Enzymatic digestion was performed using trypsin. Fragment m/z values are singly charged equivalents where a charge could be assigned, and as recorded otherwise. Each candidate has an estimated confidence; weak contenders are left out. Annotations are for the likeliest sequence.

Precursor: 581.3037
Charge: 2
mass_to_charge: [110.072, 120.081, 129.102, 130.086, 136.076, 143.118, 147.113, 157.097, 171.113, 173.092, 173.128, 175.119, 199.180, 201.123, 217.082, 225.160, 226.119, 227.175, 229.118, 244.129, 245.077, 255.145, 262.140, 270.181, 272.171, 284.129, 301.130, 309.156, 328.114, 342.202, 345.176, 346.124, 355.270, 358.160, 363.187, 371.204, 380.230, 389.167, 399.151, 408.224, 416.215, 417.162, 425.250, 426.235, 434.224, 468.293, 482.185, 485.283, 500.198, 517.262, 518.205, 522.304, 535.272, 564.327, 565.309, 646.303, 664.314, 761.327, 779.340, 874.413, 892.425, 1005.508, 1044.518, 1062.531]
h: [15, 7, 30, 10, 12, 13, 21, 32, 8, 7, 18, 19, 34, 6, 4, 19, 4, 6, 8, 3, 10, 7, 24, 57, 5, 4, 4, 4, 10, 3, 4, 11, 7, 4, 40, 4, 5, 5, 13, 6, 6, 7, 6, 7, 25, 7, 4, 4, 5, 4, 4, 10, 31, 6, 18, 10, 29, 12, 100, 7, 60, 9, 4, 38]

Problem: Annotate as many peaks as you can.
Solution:
147.113 → y1
262.140 → y2
363.187 → y3
434.224 → y4
535.272 → y5
664.314 → y6
779.340 → y7
892.425 → y8
1005.508 → y9
1062.531 → y10
157.097 → b2
270.181 → b3
130.086 → y1-NH3
244.129 → y2-H2O
345.176 → y3-H2O
416.215 → y4-H2O
517.262 → y5-H2O
646.303 → y6-H2O
761.327 → y7-H2O
874.413 → y8-H2O
1044.518 → y10-H2O
129.102 → a2
143.118 → internal GL-CO
171.113 → internal GL
173.092 → internal TA
199.180 → internal LI-CO
201.123 → internal ID-CO
217.082 → internal TD
227.175 → internal LI
229.118 → internal ID
245.077 → internal DE
328.114 → internal DET-H2O
342.202 → internal LID
346.124 → internal DET
358.160 → internal IDE
389.167 → internal TATD
417.162 → internal DETA

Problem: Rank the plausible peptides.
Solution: VGLIDETATDK - 99%

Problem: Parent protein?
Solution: Enoyl-CoA delta isomerase 1, mitochondrial (SFRICE_002345, A0A2H1W6W5, Spodoptera frugiperda), residues 199 to 209 (other genes whose proteins hold it: 1).

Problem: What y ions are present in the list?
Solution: y1, y2, y3, y4, y5, y6, y7, y8, y9 and y10.

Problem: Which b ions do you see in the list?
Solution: b2 and b3.